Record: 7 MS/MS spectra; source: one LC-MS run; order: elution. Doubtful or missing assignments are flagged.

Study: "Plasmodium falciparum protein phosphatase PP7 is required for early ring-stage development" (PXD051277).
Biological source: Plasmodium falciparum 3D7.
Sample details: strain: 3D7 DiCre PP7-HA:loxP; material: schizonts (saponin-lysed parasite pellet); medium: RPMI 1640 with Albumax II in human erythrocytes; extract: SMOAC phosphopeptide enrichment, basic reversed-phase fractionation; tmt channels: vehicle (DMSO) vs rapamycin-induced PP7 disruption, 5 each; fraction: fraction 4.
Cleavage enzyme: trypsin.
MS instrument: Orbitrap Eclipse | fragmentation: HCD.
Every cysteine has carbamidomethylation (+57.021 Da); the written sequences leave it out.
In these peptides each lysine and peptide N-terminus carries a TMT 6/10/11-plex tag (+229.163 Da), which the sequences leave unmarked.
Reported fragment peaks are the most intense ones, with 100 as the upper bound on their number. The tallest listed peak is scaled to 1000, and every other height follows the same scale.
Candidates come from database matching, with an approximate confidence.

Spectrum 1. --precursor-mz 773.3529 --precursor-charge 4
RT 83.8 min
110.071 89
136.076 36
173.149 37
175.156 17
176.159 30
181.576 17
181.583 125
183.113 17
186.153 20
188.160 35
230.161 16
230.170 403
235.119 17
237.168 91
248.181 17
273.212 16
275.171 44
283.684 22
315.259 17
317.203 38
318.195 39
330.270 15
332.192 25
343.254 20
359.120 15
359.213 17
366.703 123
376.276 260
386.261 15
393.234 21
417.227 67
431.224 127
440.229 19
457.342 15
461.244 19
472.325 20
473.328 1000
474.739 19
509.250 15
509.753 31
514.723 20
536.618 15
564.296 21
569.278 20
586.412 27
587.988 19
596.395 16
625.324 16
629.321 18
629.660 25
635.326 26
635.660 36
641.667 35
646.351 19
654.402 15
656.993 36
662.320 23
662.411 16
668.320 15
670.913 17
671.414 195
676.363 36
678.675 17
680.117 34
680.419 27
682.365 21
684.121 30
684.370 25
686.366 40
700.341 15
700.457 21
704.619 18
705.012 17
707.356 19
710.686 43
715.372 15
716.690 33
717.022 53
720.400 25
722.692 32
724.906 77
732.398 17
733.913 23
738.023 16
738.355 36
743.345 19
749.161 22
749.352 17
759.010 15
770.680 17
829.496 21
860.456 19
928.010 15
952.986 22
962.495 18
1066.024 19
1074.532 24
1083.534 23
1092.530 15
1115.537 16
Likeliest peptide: YRNS(ph)ES(ph)SYKS(ph)M(ox)VDENIPK
Estimated confidence: very weak
Alternative assignments: YRNS(ph)ESS(ph)YKS(ph)M(ox)VDENIPK - very weak; YRNS(ph)ES(ph)S(ph)YKSM(ox)VDENIPK - very weak; YRNS(ph)ESSY(ph)KS(ph)M(ox)VDENIPK - very weak
The fragments leave the site open.
Fragment ions for the leading candidate:
  473.33 y2+
  230.17 whole tag
  376.28 y1+
  431.22 b5-H3PO4++
  366.70 b4-H3PO4++
  237.17 y2++
  275.17 b2++
  136.08 imm. Y
  586.41 y3+
  332.19 b3++
  393.23 b1+
  829.50 y5+
  700.46 y4+
  514.72 b6-H3PO4++
  646.35 b3-NH3+
  732.40 b4-H3PO4+
  359.12 int. DEN

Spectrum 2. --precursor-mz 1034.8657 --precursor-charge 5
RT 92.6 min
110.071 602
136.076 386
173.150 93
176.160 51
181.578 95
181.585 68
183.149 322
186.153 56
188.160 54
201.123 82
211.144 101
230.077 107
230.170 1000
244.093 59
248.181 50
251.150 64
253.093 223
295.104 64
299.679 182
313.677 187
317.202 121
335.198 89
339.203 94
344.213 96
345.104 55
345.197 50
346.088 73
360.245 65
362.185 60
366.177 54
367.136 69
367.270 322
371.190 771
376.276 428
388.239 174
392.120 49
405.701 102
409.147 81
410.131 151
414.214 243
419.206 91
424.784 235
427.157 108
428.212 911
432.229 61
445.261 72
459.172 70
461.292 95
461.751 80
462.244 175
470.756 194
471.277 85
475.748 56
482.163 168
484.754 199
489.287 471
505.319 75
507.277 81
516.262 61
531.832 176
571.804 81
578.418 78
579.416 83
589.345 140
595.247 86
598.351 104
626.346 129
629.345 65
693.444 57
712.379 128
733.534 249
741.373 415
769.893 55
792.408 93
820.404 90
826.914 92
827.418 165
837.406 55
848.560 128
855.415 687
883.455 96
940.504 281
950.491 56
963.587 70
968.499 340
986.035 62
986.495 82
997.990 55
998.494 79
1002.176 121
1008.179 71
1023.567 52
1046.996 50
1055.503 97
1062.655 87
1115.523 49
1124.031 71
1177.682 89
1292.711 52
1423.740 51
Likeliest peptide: SATHDNIPIQS(ph)NDQENYDIDDDIHDNDINDMDDVDDKK as its M+1 isotope
Estimated confidence: moderate
Alternative assignments: SATHDNIPIQSNDQENY(ph)DIDDDIHDNDINDMDDVDDKK as its M+1 isotope - very weak; SATHDNIPIQS(ph)N(deam)DQENYDIDDDIHDNDINDMDDVDDKK - very weak
Fragment ions for the leading candidate:
  230.17 whole tag
  428.21 b6++
  371.19 b5++
  855.42 b6+
  110.07 imm. H
  489.29 b3+
  376.28 y1+
  741.37 b5+
  136.08 imm. Y
  968.50 b7+
  183.15 int. IP-CO
  367.27 y2++
  940.50 a7+
  733.53 y2+
  424.78 y3++
  253.09 int. HD
  484.75 b7++
  313.68 b4++
  531.83 y5++
  388.24 b2+
  482.16 int. HDND
  827.42 a6+
  589.35 y6++
  626.35 b4+
  712.38 y8++
  848.56 y3+
  317.20 b1+
  230.08 int. DN
  598.35 a4+
  211.14 int. IP
  1055.50 y14++
  883.46 y11++
  461.29 a3+
  339.20 int. PIQ
  826.91 y10++
  419.21 b6-H2O++
  1177.68 y6+
  1062.66 y5+
  471.28 b3-H2O+
  409.15 int. IQS(ph)
  998.49 y13++ iso1
  346.09 int. DDD
  1124.03 y15++
  963.59 y4+
  459.17 int. DIDD
  367.14 int. HDN
  360.25 a2+
  251.15 int. IH
  362.19 b5-H2O++
  244.09 int. DQ
  475.75 b7-H2O++
  950.49 b7-H2O+
  997.99 y13++
  837.41 b6-H2O+
  769.89 y9++
  345.10 int. DND
  366.18 int. DIH
  1292.71 y7+
  1423.74 y8+
  1047.00 y14-NH3++
  1115.52 y15-NH3++

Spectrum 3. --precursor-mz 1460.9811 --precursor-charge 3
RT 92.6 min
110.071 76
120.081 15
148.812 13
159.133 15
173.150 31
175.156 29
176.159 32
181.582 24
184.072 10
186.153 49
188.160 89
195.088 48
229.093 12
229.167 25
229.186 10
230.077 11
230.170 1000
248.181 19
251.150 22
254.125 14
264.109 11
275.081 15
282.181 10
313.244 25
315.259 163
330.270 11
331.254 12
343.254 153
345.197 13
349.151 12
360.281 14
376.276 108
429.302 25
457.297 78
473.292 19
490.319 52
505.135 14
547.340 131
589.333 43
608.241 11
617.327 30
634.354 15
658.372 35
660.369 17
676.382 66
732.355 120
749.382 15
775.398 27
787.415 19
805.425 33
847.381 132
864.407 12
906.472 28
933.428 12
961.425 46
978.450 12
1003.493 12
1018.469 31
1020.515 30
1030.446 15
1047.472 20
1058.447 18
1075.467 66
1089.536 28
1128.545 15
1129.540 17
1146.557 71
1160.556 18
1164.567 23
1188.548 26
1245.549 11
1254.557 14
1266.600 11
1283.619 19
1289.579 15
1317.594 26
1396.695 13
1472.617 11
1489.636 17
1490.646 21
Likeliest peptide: INCDDNNLEGDSFNVANRNDS(ph)IVLHGS(ph)NTEEGNK as its M+1 isotope
Estimated confidence: weak
Alternative assignments: INCDDNNLEGDS(ph)FNVANRNDSIVLHGS(ph)NTEEGNK as its M+1 isotope - weak
The fragments leave the site open.
Fragment ions for the leading candidate:
  230.17 whole tag
  315.26 a1+
  343.25 b1+
  847.38 b5+
  547.34 y3+
  732.36 b4+
  376.28 y1+
  457.30 b2+
  110.07 imm. H
  1146.56 y9-H3PO4+
  1075.47 b7+
  676.38 y4+
  490.32 y2+
  195.09 int. HG
  961.43 b6+
  589.33 a3+
  658.37 y4-H2O+
  805.43 y5+
  617.33 b3+
  1020.52 y7+
  906.47 y6+
  1089.54 y8-H3PO4+
  1317.59 b9+
  1188.55 b8+
  429.30 a2+
  251.15 int. LH
  1490.65 b11+ iso1
  1047.47 a7+
  473.29 y2-NH3+
  1283.62 y10-H3PO4+
  787.42 y5-H2O+
  1160.56 a8+
  1058.45 b7-NH3+
  1489.64 b11+
  120.08 imm. F
  275.08 int. NC
  505.14 int. NCDD
  1396.70 y11-H3PO4+
  933.43 a6+
  349.15 int. SFN
  1003.49 y7-NH3+
  229.09 int. NN
  230.08 int. DN
  1472.62 b11-NH3+
  1245.55 b20-NH3++

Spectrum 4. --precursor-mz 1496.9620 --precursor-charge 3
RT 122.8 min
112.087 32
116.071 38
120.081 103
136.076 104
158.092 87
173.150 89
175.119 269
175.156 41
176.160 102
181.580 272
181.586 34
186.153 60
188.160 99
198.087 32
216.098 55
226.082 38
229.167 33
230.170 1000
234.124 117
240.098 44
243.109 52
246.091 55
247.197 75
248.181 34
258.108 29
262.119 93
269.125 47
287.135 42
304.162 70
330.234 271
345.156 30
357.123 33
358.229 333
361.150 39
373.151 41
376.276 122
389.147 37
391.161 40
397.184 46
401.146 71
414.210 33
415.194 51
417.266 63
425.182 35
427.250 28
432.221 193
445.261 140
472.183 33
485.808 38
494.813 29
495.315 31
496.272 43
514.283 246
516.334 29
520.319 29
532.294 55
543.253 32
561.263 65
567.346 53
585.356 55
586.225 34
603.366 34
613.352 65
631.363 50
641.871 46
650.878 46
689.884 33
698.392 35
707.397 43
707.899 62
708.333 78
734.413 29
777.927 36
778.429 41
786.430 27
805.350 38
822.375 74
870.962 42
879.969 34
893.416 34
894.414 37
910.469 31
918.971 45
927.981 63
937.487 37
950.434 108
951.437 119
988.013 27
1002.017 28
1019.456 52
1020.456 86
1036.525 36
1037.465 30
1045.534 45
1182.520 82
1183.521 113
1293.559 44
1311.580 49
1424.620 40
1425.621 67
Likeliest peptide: QSSVKS(ph)QNNASGENFS(ph)QMNFYNQYS(ph)GANFEQER
Estimated confidence: weak
Alternative assignments: QSSVKS(ph)QNNASGENFSQMNFY(ph)NQYS(ph)GANFEQER - very weak; QSSVKS(ph)QNNAS(ph)GENFSQMNFYNQYS(ph)GANFEQER - very weak
The fragments leave the site open.
Fragment ions for the leading candidate:
  230.17 whole tag
  358.23 b1+
  330.23 a1+
  175.12 y1+
  514.28 b3-H2O+
  432.22 y3+
  445.26 b2+
  951.44 y8+ iso1
  1183.52 y10-H3PO4+ iso1
  950.43 y8+
  136.08 imm. Y
  120.08 imm. F
  158.09 y1-NH3+
  1182.52 y10-H3PO4+
  708.33 y5+
  822.38 y6+
  304.16 y2+
  1425.62 y12-H3PO4+ iso1
  613.35 b4-H2O+
  561.26 y4+
  417.27 a2+
  707.90 b9-H3PO4++ iso1
  532.29 b3+
  216.10 int. ASG
  1019.46 y9-H3PO4+
  243.11 int. GAN
  415.19 y3-NH3+
  631.36 b4+
  707.40 b9-H3PO4++
  287.14 y2-NH3+
  373.15 int. ENF-H2O
  1424.62 y12-H3PO4+
  391.16 int. ENF
  485.81 b5-H2O++
  805.35 y6-NH3+
  894.41 y7+ iso1
  425.18 int. NFY
  603.37 a4+
  893.42 y7+
  414.21 y3-H2O+
  112.09 imm. R-NH3
  543.25 y4-H2O+
  198.09 int. ASG-H2O
  495.32 b5++ iso1
  494.81 b5++
  427.25 b2-H2O+
  786.43 b11-H3PO4++

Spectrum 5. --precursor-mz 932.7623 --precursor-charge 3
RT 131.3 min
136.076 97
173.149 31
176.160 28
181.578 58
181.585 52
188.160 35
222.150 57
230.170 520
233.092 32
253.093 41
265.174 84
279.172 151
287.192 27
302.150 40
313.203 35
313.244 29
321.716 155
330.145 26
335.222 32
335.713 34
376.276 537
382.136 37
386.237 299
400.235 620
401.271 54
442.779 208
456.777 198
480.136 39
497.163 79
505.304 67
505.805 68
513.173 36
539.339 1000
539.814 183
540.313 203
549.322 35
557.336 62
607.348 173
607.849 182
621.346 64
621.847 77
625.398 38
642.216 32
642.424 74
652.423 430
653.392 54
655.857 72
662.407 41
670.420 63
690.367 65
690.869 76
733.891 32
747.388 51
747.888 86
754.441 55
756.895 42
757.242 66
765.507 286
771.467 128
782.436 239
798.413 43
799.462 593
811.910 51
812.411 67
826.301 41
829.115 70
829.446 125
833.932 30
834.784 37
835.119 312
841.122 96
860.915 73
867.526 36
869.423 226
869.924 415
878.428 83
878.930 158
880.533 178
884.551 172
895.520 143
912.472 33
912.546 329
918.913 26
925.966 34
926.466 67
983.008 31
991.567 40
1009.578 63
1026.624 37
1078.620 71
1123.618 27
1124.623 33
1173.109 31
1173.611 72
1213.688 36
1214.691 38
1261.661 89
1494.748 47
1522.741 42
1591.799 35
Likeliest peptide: GRNIELPS(ph)YS(ph)S(ph)NEDLIYK
Estimated confidence: strong
Fragment ions:
  539.34 y2+
  400.24 b5++
  799.46 b5+
  376.28 y1+
  230.17 whole tag
  652.42 y3+
  912.55 b6+
  765.51 y4+
  782.44 b5-NH3+
  540.31 b3-NH3+
  456.78 b6++
  539.81 b8-H3PO4++
  880.53 y5+
  884.55 a6+
  279.17 b3++
  895.52 b6-NH3+
  771.47 a5+
  136.08 imm. Y
  621.85 b9-H3PO4++ iso1
  642.42 a4+
  1078.62 b8-H3PO4+
  505.81 b7++ iso1
  505.30 b7++
  621.35 b9-H3PO4++
  1009.58 y6+
  670.42 b4+
  557.34 b3+
  222.15 b2++
  653.39 b4-NH3+
  991.57 y6-H2O+
  335.71 b4++
  1124.62 y7+ iso1
  1123.62 y7+
  287.19 b1+

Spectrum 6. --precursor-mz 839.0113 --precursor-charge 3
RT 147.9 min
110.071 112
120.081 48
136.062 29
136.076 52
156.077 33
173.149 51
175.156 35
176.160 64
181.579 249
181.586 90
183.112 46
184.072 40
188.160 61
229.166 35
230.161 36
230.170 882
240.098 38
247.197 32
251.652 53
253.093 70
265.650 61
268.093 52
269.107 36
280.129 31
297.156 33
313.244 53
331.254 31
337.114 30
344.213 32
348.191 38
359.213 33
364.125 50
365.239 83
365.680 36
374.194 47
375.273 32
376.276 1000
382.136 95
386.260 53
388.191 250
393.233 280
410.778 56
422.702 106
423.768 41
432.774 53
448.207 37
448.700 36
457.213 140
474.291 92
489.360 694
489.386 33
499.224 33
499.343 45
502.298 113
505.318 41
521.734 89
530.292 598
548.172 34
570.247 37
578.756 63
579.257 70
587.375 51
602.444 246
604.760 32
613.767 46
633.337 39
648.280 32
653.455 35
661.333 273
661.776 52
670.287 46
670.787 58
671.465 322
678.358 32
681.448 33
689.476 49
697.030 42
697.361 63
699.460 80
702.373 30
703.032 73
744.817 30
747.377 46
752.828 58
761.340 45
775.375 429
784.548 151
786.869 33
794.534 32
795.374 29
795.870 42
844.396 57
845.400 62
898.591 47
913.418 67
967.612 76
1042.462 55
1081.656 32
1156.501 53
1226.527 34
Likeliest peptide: YHMNS(ph)S(ph)ENS(ph)NLS(ph)LLK
Estimated confidence: very strong
Fragment ions:
  376.28 y1+
  230.17 whole tag
  489.36 y2+
  530.29 b2+
  775.38 b4+
  671.47 y4-H3PO4+
  393.23 b1+
  661.33 b3+
  388.19 b4++
  602.44 y3+
  784.55 y5-H3PO4+
  502.30 a2+
  110.07 imm. H
  422.70 b5-H3PO4++
  365.24 a1+
  845.40 b5-H3PO4+ iso1
  265.65 b2++
  844.40 b5-H3PO4+
  136.08 imm. Y
  898.59 y6-H3PO4+
  747.38 a4+
  633.34 a3+
  269.11 int. HM

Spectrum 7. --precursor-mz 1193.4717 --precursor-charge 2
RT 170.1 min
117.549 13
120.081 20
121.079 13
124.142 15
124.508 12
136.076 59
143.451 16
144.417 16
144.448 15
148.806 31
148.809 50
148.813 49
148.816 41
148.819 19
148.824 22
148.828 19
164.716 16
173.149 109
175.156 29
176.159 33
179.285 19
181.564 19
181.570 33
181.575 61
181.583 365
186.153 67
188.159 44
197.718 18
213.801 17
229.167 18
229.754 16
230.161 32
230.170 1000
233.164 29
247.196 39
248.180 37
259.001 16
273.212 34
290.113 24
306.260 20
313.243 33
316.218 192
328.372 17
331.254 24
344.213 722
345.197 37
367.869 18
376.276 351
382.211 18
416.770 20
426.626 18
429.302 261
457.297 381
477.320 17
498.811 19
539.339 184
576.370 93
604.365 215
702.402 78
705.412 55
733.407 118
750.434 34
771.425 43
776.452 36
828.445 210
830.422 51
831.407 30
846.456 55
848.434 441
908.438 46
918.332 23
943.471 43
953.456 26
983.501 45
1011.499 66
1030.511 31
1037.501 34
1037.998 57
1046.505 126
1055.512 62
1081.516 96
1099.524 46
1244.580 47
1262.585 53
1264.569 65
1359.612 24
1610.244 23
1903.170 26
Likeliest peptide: NLFEDYS(ph)S(ph)DGS(ph)YYK
Estimated confidence: moderate
Alternative assignments: NLFEDY(ph)S(ph)SDGS(ph)YYK - very weak
The fragments leave the site open.
Fragment ions for the leading candidate:
  230.17 whole tag
  344.21 b1+
  848.43 b5+
  457.30 b2+
  376.28 y1+
  429.30 a2+
  604.37 b3+
  828.45 y5-H3PO4+
  316.22 a1+
  539.34 y2+
  733.41 b4+
  576.37 a3+
  702.40 y3+
  1011.50 b6+
  136.08 imm. Y
  705.41 a4+
  830.42 b5-H2O+
  983.50 a6+
  943.47 y6-H3PO4+
  771.43 y4-H3PO4+
  831.41 b5-NH3+
  120.08 imm. F